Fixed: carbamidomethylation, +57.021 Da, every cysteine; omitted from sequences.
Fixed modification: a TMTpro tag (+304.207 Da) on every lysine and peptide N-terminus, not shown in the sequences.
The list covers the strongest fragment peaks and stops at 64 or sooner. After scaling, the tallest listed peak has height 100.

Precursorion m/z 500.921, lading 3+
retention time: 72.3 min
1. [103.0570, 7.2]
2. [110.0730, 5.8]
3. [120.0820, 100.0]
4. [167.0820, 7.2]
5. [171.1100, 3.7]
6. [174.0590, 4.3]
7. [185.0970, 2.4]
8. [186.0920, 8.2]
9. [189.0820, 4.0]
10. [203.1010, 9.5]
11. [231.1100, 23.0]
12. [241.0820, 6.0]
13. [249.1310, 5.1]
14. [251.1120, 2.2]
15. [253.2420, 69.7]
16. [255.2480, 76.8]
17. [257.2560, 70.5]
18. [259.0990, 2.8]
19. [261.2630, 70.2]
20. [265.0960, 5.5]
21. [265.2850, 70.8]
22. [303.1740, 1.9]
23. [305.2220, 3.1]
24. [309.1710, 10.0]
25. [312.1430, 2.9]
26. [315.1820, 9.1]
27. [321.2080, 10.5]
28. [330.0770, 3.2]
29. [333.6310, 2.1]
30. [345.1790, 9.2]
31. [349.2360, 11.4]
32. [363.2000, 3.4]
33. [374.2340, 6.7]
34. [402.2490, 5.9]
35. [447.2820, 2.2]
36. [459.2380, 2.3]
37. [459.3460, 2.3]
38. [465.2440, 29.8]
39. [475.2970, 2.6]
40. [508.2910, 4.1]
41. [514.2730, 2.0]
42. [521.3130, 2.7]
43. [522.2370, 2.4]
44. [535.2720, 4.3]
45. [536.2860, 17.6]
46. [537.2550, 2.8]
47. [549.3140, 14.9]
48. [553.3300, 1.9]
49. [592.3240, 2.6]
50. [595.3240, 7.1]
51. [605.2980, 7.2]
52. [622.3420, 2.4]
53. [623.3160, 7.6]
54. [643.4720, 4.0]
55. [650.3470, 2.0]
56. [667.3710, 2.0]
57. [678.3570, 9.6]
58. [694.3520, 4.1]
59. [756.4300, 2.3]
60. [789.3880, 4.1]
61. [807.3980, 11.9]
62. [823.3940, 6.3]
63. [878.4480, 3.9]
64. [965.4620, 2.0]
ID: CASAEEFVQR
Posterior probability: 0.99
Modified residues: only the fixed ones | Explained intensity: 30% | Bonds covered: 8 of 9 | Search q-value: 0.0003 | Neutral mass: 1499.741 Da | Residues the ladder does not order: Q9-R10
Peaks accounted for: imm. F at 120.0820, y_2 at 303.1740, y_3 at 402.2490, b_1 at 465.2440, a_2 at 508.2910, b_2 at 536.2860, y_4 at 549.3140, a_3 at 595.3240, b_3-18 at 605.2980, b_3 at 623.3160, y_5 at 678.3570, b_4 at 694.3520, y_6-18 at 789.3880, y_6 at 807.3980, b_5 at 823.3940, y_7 at 878.4480, y_8 at 965.4620

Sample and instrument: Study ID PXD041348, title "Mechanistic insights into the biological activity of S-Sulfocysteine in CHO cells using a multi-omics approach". This one is from Cricetulus griseus. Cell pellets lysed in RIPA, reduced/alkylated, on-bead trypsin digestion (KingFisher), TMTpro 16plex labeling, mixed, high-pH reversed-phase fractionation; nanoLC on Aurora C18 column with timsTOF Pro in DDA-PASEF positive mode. Experimental condition: run type: fraction series; strain: CHO-K1 GS; material: cells; extract: tryptic peptides, high pH reversed-phase fraction; fraction: fraction 1. The enzyme used for digestion was trypsin. The spectra were recorded on timsTOF Pro.